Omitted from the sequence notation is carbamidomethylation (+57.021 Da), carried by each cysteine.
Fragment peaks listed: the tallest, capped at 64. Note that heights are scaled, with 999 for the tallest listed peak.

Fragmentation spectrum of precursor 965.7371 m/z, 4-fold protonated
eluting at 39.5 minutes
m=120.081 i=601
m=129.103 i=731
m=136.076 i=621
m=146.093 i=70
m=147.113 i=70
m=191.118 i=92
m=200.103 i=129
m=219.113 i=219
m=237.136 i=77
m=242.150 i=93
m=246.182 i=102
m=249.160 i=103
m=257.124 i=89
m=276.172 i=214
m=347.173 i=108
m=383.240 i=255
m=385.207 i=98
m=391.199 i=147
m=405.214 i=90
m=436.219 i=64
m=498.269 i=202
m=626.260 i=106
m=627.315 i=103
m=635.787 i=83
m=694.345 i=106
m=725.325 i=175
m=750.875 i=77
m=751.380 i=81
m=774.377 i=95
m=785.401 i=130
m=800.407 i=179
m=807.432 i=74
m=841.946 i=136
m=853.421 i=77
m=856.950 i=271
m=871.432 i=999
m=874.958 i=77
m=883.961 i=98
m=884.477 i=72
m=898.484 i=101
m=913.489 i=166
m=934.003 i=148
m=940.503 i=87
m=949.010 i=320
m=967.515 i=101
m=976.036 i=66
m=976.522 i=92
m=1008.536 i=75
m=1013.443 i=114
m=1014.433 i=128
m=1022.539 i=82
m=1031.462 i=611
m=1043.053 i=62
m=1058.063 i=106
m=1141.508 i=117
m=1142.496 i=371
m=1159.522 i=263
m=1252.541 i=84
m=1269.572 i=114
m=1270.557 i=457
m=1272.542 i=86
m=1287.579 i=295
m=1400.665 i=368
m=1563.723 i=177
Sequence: FKDLGEENFK[Hex]ALVLIAFAQYLQQCPFEDHVK - 75%
Neutral mass: 3858.919 Da
Annotated peaks: {"147.113": "y1", "246.182": "y2", "383.240": "y3", "498.269": "y4", "627.315": "y5", "774.377": "y6", "871.432": "y7", "436.219": "y7²⁺", "1031.462": "y8", "1159.522": "y9", "1287.579": "y10", "1400.665": "y11", "1563.723": "y12", "276.172": "b2", "391.199": "b3", "883.961": "b14²⁺", "940.503": "b15²⁺", "976.036": "b16²⁺", "129.103": "y1-H2O", "853.421": "y7-H2O", "1013.443": "y8-H2O", "1014.433": "y8-NH3", "1141.508": "y9-H2O", "1142.496": "y9-NH3", "1269.572": "y10-H2O", "1270.557": "y10-NH3", "635.787": "y10-NH3²⁺", "874.958": "b14-H2O²⁺", "967.515": "b16-NH3²⁺", "191.118": "internal AF-CO", "200.103": "internal AQ", "219.113": "internal AF", "237.136": "internal HV", "242.150": "internal LQ", "257.124": "internal QQ", "347.173": "internal FAQ", "405.214": "internal QYL", "626.260": "internal PFEDH", "725.325": "internal PFEDHV", "120.081": "imm F", "136.076": "imm Y"}

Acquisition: Species sampled: Homo sapiens. Conditions of this sample: material: serum; clinical group: HLA-conferred type 1 diabetes risk. Proteins were proteolysed with trypsin. Instrument and fragmentation method: Q Exactive HF, HCD.